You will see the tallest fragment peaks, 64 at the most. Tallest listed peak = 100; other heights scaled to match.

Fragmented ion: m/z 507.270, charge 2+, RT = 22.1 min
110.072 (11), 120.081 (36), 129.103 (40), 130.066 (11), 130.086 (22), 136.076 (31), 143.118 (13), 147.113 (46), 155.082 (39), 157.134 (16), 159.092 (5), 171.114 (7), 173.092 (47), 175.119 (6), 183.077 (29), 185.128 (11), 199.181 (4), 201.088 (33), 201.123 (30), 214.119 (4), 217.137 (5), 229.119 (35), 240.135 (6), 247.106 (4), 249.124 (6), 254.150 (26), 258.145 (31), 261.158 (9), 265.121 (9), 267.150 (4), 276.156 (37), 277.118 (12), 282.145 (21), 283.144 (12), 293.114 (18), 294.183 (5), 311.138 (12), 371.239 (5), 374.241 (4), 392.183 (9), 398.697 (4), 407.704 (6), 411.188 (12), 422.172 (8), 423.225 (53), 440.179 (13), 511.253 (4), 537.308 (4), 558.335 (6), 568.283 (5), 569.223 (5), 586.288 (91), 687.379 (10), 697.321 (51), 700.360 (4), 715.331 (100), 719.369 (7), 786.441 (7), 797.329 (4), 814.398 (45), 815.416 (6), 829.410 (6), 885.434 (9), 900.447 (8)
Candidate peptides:
1) LAEYYINK (highly likely, 90%)
Theoretical neutral mass: 1012.5229 Da; Explained intensity: 17%; Backbone bonds with an ion: 7 of 7; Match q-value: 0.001; Observed mass: 1012.525 Da; Order not fixed by the main ion series: none
Explained peaks: 147.113 is y1 | 129.103 is y1-H2O | 136.076 is Imm-Y | 130.086 is y1-NH3 | 157.134 is a2 | 185.128 is b2 | 261.158 is y2 | 900.447 is y7 | 829.410 is y6 | 537.308 is y4 | 374.241 is y3 | 700.360 is y5

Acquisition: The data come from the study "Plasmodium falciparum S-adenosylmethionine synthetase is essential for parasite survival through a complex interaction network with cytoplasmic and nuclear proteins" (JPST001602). Experimental condition: organism: Plasmodium falciparum; strain: NF54; extract: streptavidin pull-down of biotinylated proteins; method: nanoLC-MS/MS Orbitrap Exploris 480 DDA positive mode. Peptides were produced with trypsin as the protease. These are HCD spectra.